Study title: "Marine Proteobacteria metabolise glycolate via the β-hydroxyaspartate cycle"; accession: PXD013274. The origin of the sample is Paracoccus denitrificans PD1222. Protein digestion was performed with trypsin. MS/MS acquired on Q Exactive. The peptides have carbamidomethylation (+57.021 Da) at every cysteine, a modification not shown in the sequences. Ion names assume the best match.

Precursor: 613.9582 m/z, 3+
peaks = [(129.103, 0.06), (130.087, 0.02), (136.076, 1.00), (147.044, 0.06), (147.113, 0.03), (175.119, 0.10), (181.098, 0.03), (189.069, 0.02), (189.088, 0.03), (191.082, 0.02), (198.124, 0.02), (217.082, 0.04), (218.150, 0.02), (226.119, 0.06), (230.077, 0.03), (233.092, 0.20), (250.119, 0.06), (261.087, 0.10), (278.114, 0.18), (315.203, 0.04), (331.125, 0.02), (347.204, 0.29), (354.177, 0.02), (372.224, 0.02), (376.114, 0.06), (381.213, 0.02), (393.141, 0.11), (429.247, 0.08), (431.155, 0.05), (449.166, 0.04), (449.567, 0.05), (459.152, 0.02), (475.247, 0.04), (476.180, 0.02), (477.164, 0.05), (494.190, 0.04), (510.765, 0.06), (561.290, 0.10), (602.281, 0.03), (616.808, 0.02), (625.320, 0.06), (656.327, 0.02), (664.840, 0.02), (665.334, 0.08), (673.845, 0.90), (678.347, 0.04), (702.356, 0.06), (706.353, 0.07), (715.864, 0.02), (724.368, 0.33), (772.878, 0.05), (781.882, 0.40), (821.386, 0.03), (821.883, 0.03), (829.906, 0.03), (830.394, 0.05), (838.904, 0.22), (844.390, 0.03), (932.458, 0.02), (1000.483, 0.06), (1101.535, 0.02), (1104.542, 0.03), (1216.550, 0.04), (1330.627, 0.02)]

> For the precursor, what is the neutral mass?
1838.853 Da, found by subtracting 1.00728 from the m/z and multiplying the difference by 3.

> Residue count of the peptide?
16 residues.

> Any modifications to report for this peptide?
None to report.

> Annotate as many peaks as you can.
mz,ion
175.119,y1 +R
347.204,y3 +AT
706.353,y6 +PFD
475.247,y8^2+ +SR
510.765,y9^2+ +A
561.290,y10^2+ +T
625.320,y11^2+ +Q
673.845,y12^2+ +P
724.368,y13^2+ +T
781.882,y14^2+ +D
838.904,y15^2+ +N
278.114,b2 +YN
393.141,b3 +D
494.190,b4 +T
932.458,y8-17
1104.542,y10-17
616.808,y11-17^2+
664.840,y12-18^2+
665.334,y12-17^2+
772.878,y14-18^2+
829.906,y15-18^2+
830.394,y15-17^2+
261.087,b2-17
376.114,b3-17
476.180,b4-18
477.164,b4-17
250.119,a2
189.088,internal-DT-28
198.124,internal-PQ-28
217.082,internal-DT
226.119,internal-PQ
230.077,internal-ND
331.125,internal-NDT
136.076,imm. Y

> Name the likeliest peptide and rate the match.
YNDTPQTASRPFDATR (confidence 99%)

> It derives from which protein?
3-oxoacyl-[acyl-carrier-protein] synthase 1 (Pden_1650, A1B2K3), residues 210 to 225.

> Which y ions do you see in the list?
y1, y3, y6, y8, y9, y10, y11, y12, y13, y14 and y15.

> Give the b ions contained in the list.
b2, b3 and b4.

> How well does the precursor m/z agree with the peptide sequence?
Theoretical m/z 613.9589; mass error -1.1 ppm.